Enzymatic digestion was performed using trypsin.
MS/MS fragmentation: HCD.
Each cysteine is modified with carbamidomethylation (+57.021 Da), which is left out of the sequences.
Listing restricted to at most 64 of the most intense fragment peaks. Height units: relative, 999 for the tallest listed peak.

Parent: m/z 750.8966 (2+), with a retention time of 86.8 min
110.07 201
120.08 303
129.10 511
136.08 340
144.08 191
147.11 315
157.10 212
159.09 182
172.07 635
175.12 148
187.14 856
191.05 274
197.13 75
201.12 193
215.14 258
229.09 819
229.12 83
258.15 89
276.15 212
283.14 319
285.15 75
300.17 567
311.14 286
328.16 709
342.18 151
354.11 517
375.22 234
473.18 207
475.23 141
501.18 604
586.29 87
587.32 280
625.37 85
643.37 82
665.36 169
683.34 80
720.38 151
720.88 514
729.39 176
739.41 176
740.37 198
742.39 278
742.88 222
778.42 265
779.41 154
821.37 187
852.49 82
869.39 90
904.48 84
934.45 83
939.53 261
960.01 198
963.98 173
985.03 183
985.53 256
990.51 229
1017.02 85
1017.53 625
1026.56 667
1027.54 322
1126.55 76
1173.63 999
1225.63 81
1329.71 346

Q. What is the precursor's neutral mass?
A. It is 1499.779 Da, since (m/z − 1.00728) × 2 gives that value.

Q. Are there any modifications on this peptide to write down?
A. Yes. To report: carbamylation on the N-terminus.

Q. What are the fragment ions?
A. 110.07 is imm H; 120.08 is imm F; 129.10 is y1-H2O+; 144.08 is a1+; 147.11 is y1+; 157.10 is internal-GV; 172.07 is b1+; 201.12 is internal-SL; 229.09 is b2+; 229.12 is internal-VE; 258.15 is y2-H2O+; 276.15 is y2+; 300.17 is a3+; 311.14 is b3-NH3+; 328.16 is b3+; 375.22 is y3+; 475.23 is b4+; 587.32 is y10++; 625.37 is y5+; 665.36 is y12++; 739.41 is y6+; 742.39 is prec-NH3++; 852.49 is y7+; 939.53 is y8+; 1026.56 is y9+; 1126.55 is b10+; 1173.63 is y10+; 1225.63 is b11+; 1329.71 is y12+

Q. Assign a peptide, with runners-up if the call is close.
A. (carb)-QGVFSSLNHIVEK
Probability: 99%

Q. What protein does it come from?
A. Integrator complex subunit 3 (INTS3, Q68E01), residues 455 to 467.

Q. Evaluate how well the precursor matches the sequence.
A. Calculated m/z: 750.8939; error: +3.6 ppm.

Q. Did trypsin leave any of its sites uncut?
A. No.